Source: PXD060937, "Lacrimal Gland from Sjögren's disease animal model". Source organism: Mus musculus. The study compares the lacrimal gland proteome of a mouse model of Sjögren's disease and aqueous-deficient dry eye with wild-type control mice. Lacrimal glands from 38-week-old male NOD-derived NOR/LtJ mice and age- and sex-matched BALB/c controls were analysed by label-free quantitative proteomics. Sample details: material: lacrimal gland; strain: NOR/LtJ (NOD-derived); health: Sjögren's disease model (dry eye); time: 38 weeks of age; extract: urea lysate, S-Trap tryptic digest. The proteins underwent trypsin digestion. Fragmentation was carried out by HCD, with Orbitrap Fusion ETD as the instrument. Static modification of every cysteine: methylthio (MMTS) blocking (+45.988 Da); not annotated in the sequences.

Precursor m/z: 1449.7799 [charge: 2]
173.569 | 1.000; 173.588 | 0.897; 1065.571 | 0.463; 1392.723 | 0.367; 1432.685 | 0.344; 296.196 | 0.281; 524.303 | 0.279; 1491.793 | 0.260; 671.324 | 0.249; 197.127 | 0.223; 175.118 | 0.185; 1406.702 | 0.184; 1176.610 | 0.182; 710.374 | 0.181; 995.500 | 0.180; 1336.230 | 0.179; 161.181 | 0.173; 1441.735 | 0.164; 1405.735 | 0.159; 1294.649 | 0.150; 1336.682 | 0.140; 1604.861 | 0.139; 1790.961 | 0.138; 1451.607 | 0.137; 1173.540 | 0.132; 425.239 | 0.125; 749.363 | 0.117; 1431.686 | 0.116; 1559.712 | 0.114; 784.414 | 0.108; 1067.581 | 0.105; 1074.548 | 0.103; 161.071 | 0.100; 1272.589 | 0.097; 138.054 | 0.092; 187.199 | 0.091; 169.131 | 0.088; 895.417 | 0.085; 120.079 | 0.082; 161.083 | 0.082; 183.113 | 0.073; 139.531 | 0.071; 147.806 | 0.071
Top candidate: DIPVVIDADGLWLVAQQPALIHSYHK (90%)
Modified residues: none; Formula: C135H208N34O37; Calculated mass: 2897.5440 Da; Source protein: ATP-dependent (S)-NAD(P)H-hydrate dehydratase (Naxd, Q9CZ42); Protein positions: 171-196; Species: Mus musculus; Residues the ladder does not order: D1-V4, I6-G10, A15-Q17, P18-L20, H22-K26
Annotated peaks: [(296.196, "int PVV"), (425.239, "b4"), (524.303, "b5"), (671.324, "y5"), (784.414, "y6"), (995.500, "b10"), (1065.571, "y9"), (1176.610, "y10-NH3"), (1294.649, "b12"), (1392.723, "y12"), (1491.793, "y13"), (1604.861, "y14"), (1790.961, "y15")]